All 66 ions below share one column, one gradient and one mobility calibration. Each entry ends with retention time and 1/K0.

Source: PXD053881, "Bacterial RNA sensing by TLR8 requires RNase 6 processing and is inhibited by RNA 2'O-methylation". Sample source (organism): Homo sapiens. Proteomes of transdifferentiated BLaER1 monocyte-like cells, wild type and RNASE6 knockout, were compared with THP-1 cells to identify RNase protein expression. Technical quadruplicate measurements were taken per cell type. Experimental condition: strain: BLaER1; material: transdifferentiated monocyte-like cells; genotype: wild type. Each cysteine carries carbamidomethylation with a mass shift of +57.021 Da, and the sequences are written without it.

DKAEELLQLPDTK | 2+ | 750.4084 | 56.3 min | 1.018
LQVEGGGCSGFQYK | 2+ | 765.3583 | 38.5 min | 1.003
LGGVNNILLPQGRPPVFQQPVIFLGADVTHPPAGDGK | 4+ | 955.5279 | 86.4 min | 1.093
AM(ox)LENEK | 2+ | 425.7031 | 2.9 min | 0.766
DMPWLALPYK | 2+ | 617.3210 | 84.6 min | 0.908
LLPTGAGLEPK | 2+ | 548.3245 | 55.9 min | 0.908
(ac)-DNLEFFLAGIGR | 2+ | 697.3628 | 92.5 min | 1.002
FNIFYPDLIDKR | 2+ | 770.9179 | 76.7 min | 1.082
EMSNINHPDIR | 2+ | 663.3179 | 20.2 min | 0.940
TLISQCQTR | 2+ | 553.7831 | 13.5 min | 0.862
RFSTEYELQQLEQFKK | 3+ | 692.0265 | 62.4 min | 0.902
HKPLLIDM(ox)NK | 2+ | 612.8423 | 9.1 min | 0.922
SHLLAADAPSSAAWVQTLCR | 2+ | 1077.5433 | 69.7 min | 1.227
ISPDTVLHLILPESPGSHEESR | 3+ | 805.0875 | 82.9 min | 0.975
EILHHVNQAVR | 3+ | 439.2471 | 10.7 min | 0.815
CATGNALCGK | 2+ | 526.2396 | 8.0 min | 0.866
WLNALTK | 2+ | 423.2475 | 40.5 min | 0.772
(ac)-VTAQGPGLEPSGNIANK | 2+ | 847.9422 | 42.0 min | 1.048
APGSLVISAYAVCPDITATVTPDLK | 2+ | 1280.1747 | 85.8 min | 1.329
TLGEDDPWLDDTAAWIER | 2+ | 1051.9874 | 87.1 min | 1.185
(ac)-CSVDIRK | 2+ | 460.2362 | 7.8 min | 0.785
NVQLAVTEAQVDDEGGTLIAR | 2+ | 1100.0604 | 70.0 min | 1.227
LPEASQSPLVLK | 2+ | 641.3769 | 50.1 min | 0.959
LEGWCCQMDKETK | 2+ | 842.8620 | 29.9 min | 1.053
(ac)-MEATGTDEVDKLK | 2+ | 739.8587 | 47.0 min | 1.072
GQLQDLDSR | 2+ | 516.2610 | 18.8 min | 0.851
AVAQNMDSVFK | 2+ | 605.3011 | 41.9 min | 0.921
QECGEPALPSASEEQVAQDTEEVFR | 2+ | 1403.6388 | 77.1 min | 1.339
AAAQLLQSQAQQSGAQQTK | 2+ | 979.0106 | 26.9 min | 1.151
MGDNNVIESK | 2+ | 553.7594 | 13.9 min | 0.876
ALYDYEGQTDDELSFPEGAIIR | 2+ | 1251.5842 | 83.1 min | 1.323
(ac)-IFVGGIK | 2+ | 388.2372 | 68.8 min | 0.741
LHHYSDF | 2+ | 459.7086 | 12.3 min | 0.814
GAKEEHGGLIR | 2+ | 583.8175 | 5.8 min | 0.893
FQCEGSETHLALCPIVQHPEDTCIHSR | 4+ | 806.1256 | 50.5 min | 0.982
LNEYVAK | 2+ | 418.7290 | 11.3 min | 0.786
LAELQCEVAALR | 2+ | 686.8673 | 61.1 min | 0.965
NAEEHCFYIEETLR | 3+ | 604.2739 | 51.3 min | 0.839
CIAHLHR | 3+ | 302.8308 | 5.6 min | 0.662
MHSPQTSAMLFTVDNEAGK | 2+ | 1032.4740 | 53.3 min | 1.176
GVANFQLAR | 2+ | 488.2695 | 34.8 min | 0.831
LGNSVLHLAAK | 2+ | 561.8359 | 30.9 min | 0.903
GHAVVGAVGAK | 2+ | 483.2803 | 7.2 min | 0.837
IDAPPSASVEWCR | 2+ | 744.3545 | 49.3 min | 1.011
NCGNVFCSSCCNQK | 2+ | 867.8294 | 17.1 min | 1.044
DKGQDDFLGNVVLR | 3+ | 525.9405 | 65.8 min | 0.797
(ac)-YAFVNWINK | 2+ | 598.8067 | 84.4 min | 0.902
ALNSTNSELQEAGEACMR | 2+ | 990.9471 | 42.0 min | 1.124
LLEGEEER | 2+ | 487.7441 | 12.3 min | 0.841
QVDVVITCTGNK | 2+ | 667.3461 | 30.3 min | 0.938
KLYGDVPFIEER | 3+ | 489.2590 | 58.7 min | 0.770
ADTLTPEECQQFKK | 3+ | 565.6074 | 23.4 min | 0.830
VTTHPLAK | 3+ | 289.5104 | 5.8 min | 0.688
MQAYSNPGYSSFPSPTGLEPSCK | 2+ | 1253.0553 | 67.1 min | 1.257
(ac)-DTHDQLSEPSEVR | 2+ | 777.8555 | 23.1 min | 0.993
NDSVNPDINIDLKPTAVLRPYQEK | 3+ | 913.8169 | 69.4 min | 1.005
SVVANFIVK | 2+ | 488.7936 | 51.9 min | 0.836
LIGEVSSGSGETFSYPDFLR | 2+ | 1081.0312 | 82.9 min | 1.181
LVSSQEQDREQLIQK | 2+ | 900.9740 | 21.0 min | 1.125
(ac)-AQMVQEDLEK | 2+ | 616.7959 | 33.9 min | 0.947
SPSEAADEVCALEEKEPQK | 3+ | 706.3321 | 45.4 min | 0.945
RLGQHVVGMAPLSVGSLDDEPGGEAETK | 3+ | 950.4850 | 59.1 min | 1.024
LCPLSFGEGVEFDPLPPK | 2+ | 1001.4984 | 85.4 min | 1.163
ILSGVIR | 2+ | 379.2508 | 30.8 min | 0.755
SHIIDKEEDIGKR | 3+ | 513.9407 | 9.5 min | 0.792
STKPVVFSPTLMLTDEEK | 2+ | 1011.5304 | 69.8 min | 1.181